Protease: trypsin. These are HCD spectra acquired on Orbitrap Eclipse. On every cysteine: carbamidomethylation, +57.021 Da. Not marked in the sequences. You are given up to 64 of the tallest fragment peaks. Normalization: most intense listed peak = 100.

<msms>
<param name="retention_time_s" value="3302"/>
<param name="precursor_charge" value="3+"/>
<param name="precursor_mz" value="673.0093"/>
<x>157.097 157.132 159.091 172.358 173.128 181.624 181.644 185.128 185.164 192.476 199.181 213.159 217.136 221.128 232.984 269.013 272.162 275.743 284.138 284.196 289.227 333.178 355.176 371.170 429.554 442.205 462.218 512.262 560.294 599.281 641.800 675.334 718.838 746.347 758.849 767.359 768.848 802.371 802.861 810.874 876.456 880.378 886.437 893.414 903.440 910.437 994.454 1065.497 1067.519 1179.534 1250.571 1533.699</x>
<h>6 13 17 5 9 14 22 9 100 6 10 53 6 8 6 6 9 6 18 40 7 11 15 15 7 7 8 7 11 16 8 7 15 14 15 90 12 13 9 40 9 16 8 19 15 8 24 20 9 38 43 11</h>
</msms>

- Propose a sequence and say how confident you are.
  VIAISPWANATFFHEGEK, high, 99%

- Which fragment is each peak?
  int. IA-CO: 157.132
W immonium: 159.091
int. IA: 185.128
a2: 185.164
b2: 213.159
int. AIS: 272.162
int. PW: 284.138
b3: 284.196
y3: 333.178
int. PWA: 355.176
int. SPW: 371.170
int. SPWA: 442.205
y4: 462.218
y5: 599.281
y12++: 718.838
y6: 746.347
y13-NH3++: 758.849
y13++: 767.359
y14-NH3++: 802.371
y14++: 810.874
y7: 893.414
y8: 994.454
y9: 1065.497
y10: 1179.534
y11: 1250.571
y13: 1533.699

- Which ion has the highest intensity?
  m/z 185.164 is due to a2, that is, the first 2 residues (VI), charge 1+, minus CO.

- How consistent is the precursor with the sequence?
  The calculated m/z equals 673.0108; accordingly, the error equals -2.2 ppm.

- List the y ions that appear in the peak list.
  y3, y4, y5, y6, y7, y8, y9, y10, y11, y12, y13 and y14.

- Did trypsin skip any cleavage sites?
  No.